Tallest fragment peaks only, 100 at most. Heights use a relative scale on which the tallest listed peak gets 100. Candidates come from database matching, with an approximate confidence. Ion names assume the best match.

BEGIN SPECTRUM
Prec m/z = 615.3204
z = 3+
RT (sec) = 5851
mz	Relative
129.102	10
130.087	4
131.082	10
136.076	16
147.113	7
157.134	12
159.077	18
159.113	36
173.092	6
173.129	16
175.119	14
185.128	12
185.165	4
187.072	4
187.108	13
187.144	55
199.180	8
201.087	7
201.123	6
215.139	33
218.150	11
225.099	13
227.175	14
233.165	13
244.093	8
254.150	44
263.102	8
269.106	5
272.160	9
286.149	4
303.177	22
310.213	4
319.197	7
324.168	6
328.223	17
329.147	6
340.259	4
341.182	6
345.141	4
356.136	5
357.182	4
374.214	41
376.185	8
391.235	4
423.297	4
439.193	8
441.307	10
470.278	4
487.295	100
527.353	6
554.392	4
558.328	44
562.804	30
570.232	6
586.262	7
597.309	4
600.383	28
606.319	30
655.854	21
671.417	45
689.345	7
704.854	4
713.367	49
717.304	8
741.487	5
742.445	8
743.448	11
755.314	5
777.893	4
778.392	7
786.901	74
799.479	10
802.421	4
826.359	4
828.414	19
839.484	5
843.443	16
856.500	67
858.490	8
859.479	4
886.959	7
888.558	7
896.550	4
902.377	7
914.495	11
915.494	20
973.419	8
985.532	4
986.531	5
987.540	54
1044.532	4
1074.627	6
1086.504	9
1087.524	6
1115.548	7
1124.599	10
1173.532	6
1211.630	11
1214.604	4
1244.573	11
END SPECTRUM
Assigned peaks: y1+ +R (175.119); y3+ +GA (303.177); y4+ +A (374.214); y5+ +L (487.295); y6+ +I (600.383); y7+ +A (671.417); y8+ +Q (799.479); y9+ +G (856.500); y10+ +M (987.540); y11+ +H (1124.599); y11++ (562.804); y12+ +S (1211.630); y12++ (606.319); y13++ +V (655.854); y14++ +D (713.367); y15++ +F (786.901); y16++ +L (843.443); y17++ +S (886.959); b2+ +AS (159.077); b3+ +L (272.160); b11+ (1173.532); b12+ +A (1244.573); y3-NH3+ (286.149); y12-H2O++ (597.309); y14-NH3++ (704.854); y15-H2O++ (777.893); y15-NH3++ (778.392); b3-H2O+ (254.150); a2+ (131.082); int(AI-CO) (157.134); int(VS-CO) (159.113); int(SL-CO) (173.129); int(AI) (185.128); int(VS) (187.108); int(IL-CO) (199.180); int(SL) (201.123); int(SH) (225.099); int(IL) (227.175); int(FD) (263.102); int(HM) (269.106); int(VSH) (324.168); int(SHM) (356.136); int(LFD) (376.185); int(DVSH) (439.193)
Best candidate: ASLFDVSHMGQAILAGAR
Match confidence: very strong
PTMs: none
Calculated monoisotopic mass: 1842.9411 Da
Intensity explained: 64%
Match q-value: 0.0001
Protein match: aminomethyltransferase (gcvT, A0A3G8M857)
Location: 58-75
Neutral mass: 1842.939 Da
Residues whose order the peaks leave open: G16-A17
Looks chimeric with: TILLLAETAGDAIAPATAK [z=3] - y1+ (147.113); b2+ (215.139); y2+ (218.150); y3+ (319.197); b3+ (328.223); b4+ (441.307); b5+ (554.392); y6+ (558.328); y8+ (742.445); y10+ (914.495); y11+ (985.532)

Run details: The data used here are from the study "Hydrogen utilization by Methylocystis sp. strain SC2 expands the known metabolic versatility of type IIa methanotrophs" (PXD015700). Source organism: Methylocystis hydrogenophila. Sample conditions: strain: SC2; material: cells. The protease used was trypsin. Spectrometer: Q Exactive.